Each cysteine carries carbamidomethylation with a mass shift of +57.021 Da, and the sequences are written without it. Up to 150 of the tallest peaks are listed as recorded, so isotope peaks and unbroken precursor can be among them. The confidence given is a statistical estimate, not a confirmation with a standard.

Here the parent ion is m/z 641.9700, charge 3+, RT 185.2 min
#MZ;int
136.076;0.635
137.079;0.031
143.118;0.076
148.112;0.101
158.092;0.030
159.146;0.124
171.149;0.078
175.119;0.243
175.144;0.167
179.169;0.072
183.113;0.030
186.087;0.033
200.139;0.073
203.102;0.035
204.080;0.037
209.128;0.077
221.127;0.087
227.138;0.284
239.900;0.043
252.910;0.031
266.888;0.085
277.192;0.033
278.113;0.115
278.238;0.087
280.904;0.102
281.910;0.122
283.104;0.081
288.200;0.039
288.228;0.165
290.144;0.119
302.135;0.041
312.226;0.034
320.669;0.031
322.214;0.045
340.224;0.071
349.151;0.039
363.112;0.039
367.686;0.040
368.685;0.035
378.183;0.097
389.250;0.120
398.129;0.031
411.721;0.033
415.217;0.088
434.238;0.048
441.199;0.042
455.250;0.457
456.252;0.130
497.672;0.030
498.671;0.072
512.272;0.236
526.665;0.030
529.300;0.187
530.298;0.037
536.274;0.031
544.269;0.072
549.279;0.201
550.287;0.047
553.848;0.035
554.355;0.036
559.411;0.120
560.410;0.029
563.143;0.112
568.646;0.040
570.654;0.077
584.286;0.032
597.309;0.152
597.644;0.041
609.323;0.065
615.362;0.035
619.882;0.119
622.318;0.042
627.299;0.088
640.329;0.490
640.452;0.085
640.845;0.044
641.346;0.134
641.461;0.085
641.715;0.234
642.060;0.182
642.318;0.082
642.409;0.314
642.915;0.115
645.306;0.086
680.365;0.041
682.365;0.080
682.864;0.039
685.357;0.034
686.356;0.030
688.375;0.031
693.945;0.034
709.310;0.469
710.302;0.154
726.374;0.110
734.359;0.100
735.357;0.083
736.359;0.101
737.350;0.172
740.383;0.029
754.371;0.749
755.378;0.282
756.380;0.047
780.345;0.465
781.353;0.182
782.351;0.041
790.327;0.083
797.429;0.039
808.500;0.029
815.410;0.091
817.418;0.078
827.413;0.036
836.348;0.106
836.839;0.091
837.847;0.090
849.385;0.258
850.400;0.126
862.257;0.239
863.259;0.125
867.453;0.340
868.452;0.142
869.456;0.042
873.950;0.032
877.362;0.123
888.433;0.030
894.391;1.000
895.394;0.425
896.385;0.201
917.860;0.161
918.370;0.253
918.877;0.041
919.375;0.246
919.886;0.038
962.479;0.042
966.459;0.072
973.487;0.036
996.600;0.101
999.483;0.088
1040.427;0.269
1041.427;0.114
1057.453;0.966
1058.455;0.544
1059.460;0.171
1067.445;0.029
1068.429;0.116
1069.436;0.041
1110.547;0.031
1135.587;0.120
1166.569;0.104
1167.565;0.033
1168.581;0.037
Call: [Acetyl]-LALDGQNIYNACCTLR
P(correct): 99%
Theoretical neutral mass: 1922.8979 Da; Precursor mass error: -5.0 ppm; Share of listed intensity explained: 54%; Species: Homo sapiens
Interpreted peaks:
m/z 894.391: y7+
m/z 1057.453: y8+
m/z 754.371: b7+
m/z 136.076: Imm-Y
m/z 1058.455: y8+ 13C
m/z 640.329: b6+
m/z 709.310: y5+
m/z 780.345: y6+
m/z 455.250: b4+
m/z 895.394: y7+ 13C
m/z 867.453: b8+
m/z 227.138: b2+
m/z 755.378: b7+ 13C
m/z 1040.427: y8-NH3+
m/z 849.385: y14++
m/z 175.119: y1+
m/z 512.272: b5+
m/z 549.279: y4+
m/z 781.353: y6+ 13C
m/z 737.350: b7-NH3+
m/z 1059.460: y8+ 13C2
m/z 868.452: b8+ 13C
m/z 456.252: b4+ 13C
m/z 877.362: y7-NH3+
m/z 389.250: y3+
m/z 278.113: int. YN
m/z 1041.427: y8-NH3+ 13C
m/z 726.374: a7+
m/z 736.359: b7-H2O+
m/z 209.128: b2-H2O+
m/z 340.224: b3+
m/z 550.287: y4+ 13C
m/z 756.380: b7+ 13C2
m/z 322.214: b3-H2O+
m/z 622.318: b6-H2O+
m/z 869.456: b8+ 13C2
m/z 782.351: y6+ 13C2
m/z 349.151: int. YNA
m/z 288.200: y2+
m/z 312.226: a3+
m/z 186.087: int. GQ
m/z 137.079: Imm-Y 13C
m/z 158.092: y1-NH3+

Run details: The sample was obtained from Homo sapiens. The sample: method: dimethyl labeling, forward. For digestion, trypsin was used. The data were collected using HCD fragmentation.